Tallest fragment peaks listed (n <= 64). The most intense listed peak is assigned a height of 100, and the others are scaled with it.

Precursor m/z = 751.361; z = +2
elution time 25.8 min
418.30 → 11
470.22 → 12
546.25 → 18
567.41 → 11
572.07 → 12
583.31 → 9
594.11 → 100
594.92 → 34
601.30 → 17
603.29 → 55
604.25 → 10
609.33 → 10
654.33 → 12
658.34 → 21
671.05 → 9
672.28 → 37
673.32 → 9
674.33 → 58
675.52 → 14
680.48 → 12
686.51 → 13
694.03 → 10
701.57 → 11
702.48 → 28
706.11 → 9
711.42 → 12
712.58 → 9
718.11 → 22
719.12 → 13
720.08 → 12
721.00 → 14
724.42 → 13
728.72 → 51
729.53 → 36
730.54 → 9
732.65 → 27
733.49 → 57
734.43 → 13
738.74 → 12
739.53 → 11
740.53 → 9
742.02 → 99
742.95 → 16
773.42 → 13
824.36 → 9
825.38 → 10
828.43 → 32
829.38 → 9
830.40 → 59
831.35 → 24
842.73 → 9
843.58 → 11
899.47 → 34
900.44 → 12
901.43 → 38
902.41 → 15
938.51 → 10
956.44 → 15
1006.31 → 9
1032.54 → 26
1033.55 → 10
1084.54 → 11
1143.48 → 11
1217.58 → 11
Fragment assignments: 418.30: y(4) | 546.25: y(6) | 603.29: y(7) | 674.33: y(8) | 773.42: y(9) | 830.40: y(10) | 901.43: y(11) | 1032.54: y(12) | 1217.58: y(15) | 609.33: y(15)(2+) | 680.48: y(17)(2+) | 470.22: b(7) | 601.30: b(8) | 672.28: b(9) | 828.43: b(11) | 899.47: b(12) | 956.44: b(13) | 1084.54: b(15) | 583.31: b(8)-18 | 654.33: b(9)-18 | 711.42: b(10)-18 | 938.51: b(13)-18 | 742.02: prec-18(2+) | 604.25: y(7) iso1 | 673.32: b(9) iso1 | 675.52: y(8) iso1 | 829.38: b(11) iso1 | 831.35: y(10) iso1 | 900.44: b(12) iso1 | 902.41: y(11) iso1 | 1033.55: y(12) iso1
Candidates, best first:
#1 AAAAGGAMAGVAGGAAGDR - 0.99
Formula: C59H100N22O22S
Intensity explained: 53%
Bond coverage: 10 of 18
Measured neutral mass: 1500.707 Da
Stretches of unproven order: G5-A7, G14-A15, A16-R19

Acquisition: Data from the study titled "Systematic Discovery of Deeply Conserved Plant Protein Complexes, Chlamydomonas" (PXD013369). Sample organism: Chlamydomonas reinhardtii. Enzyme used for proteolysis: trypsin. The spectra were recorded with CID fragmentation. Expect fragment mass errors of up to 0.5 m/z.